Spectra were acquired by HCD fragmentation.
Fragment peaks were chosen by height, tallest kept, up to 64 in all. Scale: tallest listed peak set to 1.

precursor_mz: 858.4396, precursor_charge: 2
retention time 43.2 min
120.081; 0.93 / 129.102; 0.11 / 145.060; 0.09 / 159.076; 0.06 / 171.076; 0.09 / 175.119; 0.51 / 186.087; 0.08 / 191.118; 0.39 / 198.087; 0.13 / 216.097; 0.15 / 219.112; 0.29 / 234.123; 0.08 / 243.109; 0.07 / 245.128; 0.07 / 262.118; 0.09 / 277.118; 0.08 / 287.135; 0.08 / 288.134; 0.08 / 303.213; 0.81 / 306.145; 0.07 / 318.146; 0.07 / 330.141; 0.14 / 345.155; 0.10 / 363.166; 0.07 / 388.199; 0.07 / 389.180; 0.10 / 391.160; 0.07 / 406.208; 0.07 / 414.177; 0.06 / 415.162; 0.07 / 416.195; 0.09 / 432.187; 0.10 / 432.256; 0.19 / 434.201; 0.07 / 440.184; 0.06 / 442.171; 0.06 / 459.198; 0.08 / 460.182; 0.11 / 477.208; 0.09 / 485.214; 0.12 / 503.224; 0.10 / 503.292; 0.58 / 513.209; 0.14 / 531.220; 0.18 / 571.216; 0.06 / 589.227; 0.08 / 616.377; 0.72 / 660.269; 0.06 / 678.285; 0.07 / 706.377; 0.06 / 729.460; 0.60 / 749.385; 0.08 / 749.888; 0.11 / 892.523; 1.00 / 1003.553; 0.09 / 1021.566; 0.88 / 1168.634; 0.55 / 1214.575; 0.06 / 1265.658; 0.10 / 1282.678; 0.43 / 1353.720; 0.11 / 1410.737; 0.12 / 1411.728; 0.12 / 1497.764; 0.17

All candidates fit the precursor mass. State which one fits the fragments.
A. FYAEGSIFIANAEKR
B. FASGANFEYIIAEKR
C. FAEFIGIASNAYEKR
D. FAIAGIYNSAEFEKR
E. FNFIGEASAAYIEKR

Candidate B: FASGANFEYIIAEKR. Matched fragment ions of the b and y series: 4 for A, 18 for B, 6 for C, 6 for D and 4 for E.

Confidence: 99%
Fragment ions: y7 892.523, imm F 120.081, y8 1021.566, y2 303.213, y5 616.377, y6 729.460, y4 503.292, y9 1168.634, y1 175.119, y10 1282.678, a2 191.118, b2 219.112, y3 432.256, b6-NH3 531.220, y13 1497.764, internal ASG 216.097, internal SGAN 330.141, internal ASG-H2O 198.087, y12 M+1 1411.728, y12 1410.737, y11 1353.720, y13^2 M+1 749.888, b4-H2O 345.155, y10-NH3 1265.658, internal NF 262.118, b5-H2O 416.195, y8-H2O 1003.553, internal SG 145.060, b3-H2O 288.134, internal FE 277.118, internal AN 186.087, internal ASGA 287.135, internal NF-CO 234.123, y13^2 749.385, internal GAN 243.109, a5 406.208, b5 434.201, b3 306.145, internal NFE 391.160, b7-NH3 678.285, b4 363.166, internal FEY 440.184, internal AS 159.076